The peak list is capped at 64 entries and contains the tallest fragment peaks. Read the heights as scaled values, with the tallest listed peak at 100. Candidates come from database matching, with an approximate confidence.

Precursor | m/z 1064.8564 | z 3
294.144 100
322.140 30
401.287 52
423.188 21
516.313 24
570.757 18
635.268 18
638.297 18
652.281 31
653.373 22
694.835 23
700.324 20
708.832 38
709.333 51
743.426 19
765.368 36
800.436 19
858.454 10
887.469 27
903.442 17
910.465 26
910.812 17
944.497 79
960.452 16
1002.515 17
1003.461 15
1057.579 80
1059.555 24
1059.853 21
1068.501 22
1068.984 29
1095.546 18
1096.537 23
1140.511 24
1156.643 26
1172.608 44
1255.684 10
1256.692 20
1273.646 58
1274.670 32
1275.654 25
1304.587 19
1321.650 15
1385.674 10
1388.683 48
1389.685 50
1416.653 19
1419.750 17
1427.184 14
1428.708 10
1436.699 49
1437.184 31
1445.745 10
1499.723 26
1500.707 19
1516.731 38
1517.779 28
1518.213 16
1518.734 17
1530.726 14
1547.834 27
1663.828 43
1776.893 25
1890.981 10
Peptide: (+57.02)-TYTETVNHHYLLFQDTDLGSFHDLLR
Conf.: 40%
Peak assignments: 294.14: a2 | 322.14: b2 | 401.29: y3 | 423.19: b3 | 516.31: y4 | 570.76: b9^2 | 635.27: b5-18 | 652.28: b10^2 | 653.37: y5 | 694.84: y12^2 | 700.32: b11-17^2 | 708.83: b11^2 | 709.33: b11^2 13C | 765.37: b12^2 | 800.44: y6 | 887.47: y7 | 944.50: y8 | 960.45: b15^2 | 1003.46: b8 | 1057.58: y9 | 1068.50: b17^2 | 1095.55: y18^2 | 1140.51: b9 | 1172.61: y10 | 1273.65: y11 | 1385.67: y23^2 | 1388.68: y12 | 1389.69: y12 13C | 1416.65: b11 | 1427.18: y24-18^2 | 1499.72: y13-17 | 1500.71: b25-18^2 | 1516.73: y13 | 1663.83: y14 | 1776.89: y15

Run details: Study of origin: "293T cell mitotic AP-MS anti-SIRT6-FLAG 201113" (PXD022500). The sample originates from Homo sapiens. Recorded for this sample: strain: HEK293T; material: cells; treatment: paclitaxel (mitotic arrest); time: mitosis; medium: DMEM with 10% fetal bovine serum; extract: anti-FLAG immunoprecipitation, in-gel digest. Digestion protease: trypsin. Mass spectrometer: Q Exactive HF. Fragmentation method: HCD.